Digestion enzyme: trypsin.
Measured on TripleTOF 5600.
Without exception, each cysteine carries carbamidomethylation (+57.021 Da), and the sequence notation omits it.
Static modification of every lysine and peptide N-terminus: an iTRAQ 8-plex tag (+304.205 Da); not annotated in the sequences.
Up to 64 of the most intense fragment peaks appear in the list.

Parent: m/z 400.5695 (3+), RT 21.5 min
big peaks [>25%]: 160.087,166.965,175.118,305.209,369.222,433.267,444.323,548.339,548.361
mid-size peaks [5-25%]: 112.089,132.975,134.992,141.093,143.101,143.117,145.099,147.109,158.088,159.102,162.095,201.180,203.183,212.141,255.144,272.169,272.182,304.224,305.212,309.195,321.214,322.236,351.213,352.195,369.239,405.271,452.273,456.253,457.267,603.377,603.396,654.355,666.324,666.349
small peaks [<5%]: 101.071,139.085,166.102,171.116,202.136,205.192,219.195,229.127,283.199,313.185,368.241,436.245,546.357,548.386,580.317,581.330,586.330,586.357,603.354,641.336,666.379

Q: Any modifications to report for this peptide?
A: No modifications to list.

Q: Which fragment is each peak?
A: 175.118 -> y(1), 272.169 -> y(2), 369.222 -> y(3), 654.355 -> y(6), 433.267 -> b(1), 546.357 -> b(2), 603.377 -> b(3), 255.144 -> y(2)-NH3, 351.213 -> y(3)-H2O, 352.195 -> y(3)-NH3, 580.317 -> y(5)-NH3, 586.357 -> b(3)-NH3, 405.271 -> a(1), 101.071 -> immonium Q, 305.212 -> whole tag

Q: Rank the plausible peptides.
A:
  QIGIDPPR 99%

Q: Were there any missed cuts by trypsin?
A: Zero.